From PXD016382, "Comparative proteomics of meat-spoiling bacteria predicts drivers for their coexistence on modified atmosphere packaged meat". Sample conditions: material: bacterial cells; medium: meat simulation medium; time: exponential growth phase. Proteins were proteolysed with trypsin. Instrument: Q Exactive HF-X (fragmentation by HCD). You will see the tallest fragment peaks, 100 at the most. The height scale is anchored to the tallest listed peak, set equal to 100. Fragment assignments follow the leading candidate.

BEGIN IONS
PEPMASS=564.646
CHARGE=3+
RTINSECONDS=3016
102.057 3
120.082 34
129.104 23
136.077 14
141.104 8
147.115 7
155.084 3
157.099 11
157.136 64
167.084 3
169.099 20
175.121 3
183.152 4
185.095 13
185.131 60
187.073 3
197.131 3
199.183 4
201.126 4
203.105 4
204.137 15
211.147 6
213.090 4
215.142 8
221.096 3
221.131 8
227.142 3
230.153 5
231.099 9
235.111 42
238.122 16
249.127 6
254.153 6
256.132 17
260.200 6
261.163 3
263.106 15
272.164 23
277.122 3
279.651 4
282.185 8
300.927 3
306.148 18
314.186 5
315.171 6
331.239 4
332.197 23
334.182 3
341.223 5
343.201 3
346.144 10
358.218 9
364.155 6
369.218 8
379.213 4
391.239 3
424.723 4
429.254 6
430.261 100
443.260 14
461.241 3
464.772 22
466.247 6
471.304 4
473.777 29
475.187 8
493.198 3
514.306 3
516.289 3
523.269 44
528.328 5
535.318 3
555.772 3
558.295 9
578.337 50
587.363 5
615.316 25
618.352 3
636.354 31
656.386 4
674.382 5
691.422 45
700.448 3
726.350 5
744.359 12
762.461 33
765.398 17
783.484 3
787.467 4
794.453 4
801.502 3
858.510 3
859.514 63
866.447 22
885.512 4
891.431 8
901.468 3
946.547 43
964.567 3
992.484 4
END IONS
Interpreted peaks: 147.115 [y1 +K] | 204.137 [y2 +G] | 332.197 [y4 +GA] | 461.241 [y5 +E] | 558.295 [y6 +P] | 279.651 [y6^2] | 615.316 [y7 +G] | 744.359 [y8 +E] | 891.431 [y9 +F] | 992.484 [y10 +T] | 230.153 [b2 +TK] | 587.363 [b5 +PLF] | 700.448 [b6 +I] | 801.502 [b7 +T] | 129.104 [y1-H2O] | 314.186 [y4-H2O] | 315.171 [y4-NH3] | 726.350 [y8-H2O] | 783.484 [b7-H2O] | 102.057 [imm E] | 120.082 [imm F]
Sequences that fit:
  TKPLFITFEGPEGAGK, probability 90%
Mods: none | Explained intensity: 16% | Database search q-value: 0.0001 | Neutral mass: 1690.916 Da | Order not shown by the fragments: T1-K2, P3-F5, G13-A14
Apparently also in the isolation window: DFTELGSGFR/2 at m/z 564.78, with 175.121 [y1] | 263.106 [b2] | 364.155 [b3] | 379.213 [y3] | 466.247 [y4] | 493.198 [b4] | 523.269 [y5] | 636.354 [y6] | 765.398 [y7] | 866.447 [y8]